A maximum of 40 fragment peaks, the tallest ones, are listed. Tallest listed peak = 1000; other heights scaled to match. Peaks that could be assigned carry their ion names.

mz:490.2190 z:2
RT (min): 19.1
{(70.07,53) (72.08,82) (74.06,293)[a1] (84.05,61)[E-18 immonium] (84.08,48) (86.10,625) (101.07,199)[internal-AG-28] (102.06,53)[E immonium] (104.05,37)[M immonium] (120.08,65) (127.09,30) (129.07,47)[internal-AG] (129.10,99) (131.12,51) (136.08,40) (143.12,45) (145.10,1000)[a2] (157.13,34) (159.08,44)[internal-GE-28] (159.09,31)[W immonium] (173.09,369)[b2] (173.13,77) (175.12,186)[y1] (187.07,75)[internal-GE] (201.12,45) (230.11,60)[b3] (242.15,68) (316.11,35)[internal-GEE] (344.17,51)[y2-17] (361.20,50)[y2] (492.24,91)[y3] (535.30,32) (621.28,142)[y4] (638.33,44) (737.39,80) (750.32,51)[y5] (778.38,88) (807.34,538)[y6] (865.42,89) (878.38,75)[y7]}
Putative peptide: TAGEEMWR 0.99
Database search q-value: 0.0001
Neutral mass: 978.423 Da
Stretches of unproven order: none

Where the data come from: Organism: Myxococcus xanthus DK 1622. Experimental condition: strain: DK1622 derivative. Proteolysis was carried out with trypsin. Measured on Q Exactive.